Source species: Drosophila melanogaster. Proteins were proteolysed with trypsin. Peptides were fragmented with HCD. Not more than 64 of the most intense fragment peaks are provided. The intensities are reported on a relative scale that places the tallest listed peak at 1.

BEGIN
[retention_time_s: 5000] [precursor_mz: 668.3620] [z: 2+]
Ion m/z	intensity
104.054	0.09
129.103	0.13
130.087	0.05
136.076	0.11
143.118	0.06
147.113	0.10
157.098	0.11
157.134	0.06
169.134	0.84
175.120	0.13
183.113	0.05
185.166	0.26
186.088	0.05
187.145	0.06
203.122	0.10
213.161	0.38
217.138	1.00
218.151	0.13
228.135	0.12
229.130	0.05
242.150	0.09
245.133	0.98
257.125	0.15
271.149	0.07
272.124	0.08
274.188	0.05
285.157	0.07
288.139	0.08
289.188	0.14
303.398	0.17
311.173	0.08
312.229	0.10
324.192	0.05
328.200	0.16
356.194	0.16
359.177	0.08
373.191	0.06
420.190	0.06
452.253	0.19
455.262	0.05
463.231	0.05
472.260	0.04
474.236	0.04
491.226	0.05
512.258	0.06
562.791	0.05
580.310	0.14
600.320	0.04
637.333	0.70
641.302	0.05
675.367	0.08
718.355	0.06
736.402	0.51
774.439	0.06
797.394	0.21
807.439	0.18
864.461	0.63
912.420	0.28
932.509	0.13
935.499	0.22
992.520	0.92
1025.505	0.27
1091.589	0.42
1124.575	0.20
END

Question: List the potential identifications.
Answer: LMVGAGAVGGAYAAK - high

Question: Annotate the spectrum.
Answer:
147.113  y(1) +K
218.151  y(2) +A
289.188  y(3) +A
452.253  y(4) +Y
580.310  y(6) +GA
637.333  y(7) +G
736.402  y(8) +V
807.439  y(9) +A
864.461  y(10) +G
935.499  y(11) +A
992.520  y(12) +G
1091.589  y(13) +V
245.133  b(2) +LM
472.260  b(5) +VGA
600.320  b(7) +GA
129.103  y(1)-18
130.087  y(1)-17
217.138  a(2)
157.098  VG internal
186.088  GAG internal
228.135  VGA internal
257.125  GAGA internal
285.157  VGAG internal
288.139  MVG internal
359.177  MVGA internal
104.054  imm(M)
136.076  imm(Y)